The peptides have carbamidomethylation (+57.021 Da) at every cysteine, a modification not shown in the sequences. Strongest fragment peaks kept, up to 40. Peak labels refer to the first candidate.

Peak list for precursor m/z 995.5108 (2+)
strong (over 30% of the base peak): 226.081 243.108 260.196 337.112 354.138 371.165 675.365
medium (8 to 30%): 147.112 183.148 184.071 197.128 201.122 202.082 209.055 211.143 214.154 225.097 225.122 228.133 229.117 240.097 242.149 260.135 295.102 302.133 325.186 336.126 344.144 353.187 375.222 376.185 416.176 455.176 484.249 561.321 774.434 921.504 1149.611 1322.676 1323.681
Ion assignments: y1 (147.11); internal-NS-H2O (184.07); internal-DL-CO (201.12); internal-NS (202.08); internal-QL-CO (214.15); b2-H2O (225.10); b2-NH3 (226.08); internal-DL (229.12); internal-QL (242.15); b2 (243.11); y2 (260.20); internal-SVD (302.13); internal-DLD (344.14); b3-NH3 (354.14); b3 (371.17); y3 (375.22); internal-DLF (376.19); internal-NSVD (416.18); b4 (484.25); y5 (561.32); y6 (675.37); y7 (774.43); y8 (921.50); y10 (1149.61)
Best match: NQQLQ(+0.98)DLDLFVNSVDLK (prob. 0.45); or NQQLQ(+0.98)DLDIFVNSVDIK (prob. 0.45)
These differ only by I and L, which have the same mass.
Measured neutral mass: 1989.007 Da

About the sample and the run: Protease used: trypsin. Fragmentation by HCD.